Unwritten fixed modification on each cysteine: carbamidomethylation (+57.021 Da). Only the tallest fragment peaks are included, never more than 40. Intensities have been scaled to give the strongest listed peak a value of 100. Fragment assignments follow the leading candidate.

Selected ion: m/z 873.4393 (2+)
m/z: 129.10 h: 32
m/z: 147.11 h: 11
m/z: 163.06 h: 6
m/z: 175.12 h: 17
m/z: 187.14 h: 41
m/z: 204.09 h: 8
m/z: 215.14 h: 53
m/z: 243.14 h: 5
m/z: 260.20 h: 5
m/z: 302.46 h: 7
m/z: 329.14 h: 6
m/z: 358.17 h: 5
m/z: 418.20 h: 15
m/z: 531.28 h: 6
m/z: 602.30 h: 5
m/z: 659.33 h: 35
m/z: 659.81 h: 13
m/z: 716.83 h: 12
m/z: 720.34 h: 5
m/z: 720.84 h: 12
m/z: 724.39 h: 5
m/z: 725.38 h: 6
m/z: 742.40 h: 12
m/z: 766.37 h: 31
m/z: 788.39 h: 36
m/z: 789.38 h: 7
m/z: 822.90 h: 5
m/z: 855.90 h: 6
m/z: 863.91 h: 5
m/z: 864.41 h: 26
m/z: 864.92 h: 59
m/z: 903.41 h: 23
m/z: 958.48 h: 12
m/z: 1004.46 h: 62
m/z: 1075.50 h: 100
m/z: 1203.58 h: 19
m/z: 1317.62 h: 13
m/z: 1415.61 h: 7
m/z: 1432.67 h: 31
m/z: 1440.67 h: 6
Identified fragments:
y9: 1075.50
y8: 1004.46
parent-17^2+: 864.92
b2: 215.14
a2: 187.14
y6: 788.39
y11^2+: 659.33
y13^2+: 766.37
y12: 1432.67
parent-18^2+: 864.41
y7: 903.41
y10: 1203.58
y1: 175.12
y3: 418.20
y11: 1317.62
y12^2+: 716.83
b7: 742.40
b9: 958.48
y12-17: 1415.61
b7-17: 725.38
int VDN: 329.14
y4: 531.28
int DNK: 358.17
b7-18: 724.39
int NK: 243.14
y10^2+: 602.30
y14^2+: 822.90
Proposed peptide: TLVDNKATDEQINER
Est. probability: 0.99
Mods: none
Calculated monoisotopic mass: 1744.8592 Da
Precursor error: +2.8 ppm
Explained intensity: 84%
Bond coverage: 12 of 14
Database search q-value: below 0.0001
Organism: Nasonia vitripennis

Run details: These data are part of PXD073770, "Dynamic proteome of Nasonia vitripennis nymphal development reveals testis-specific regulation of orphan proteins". The sample material stems from Nasonia vitripennis. Digestion protease: trypsin. Data were collected on Q Exactive HF.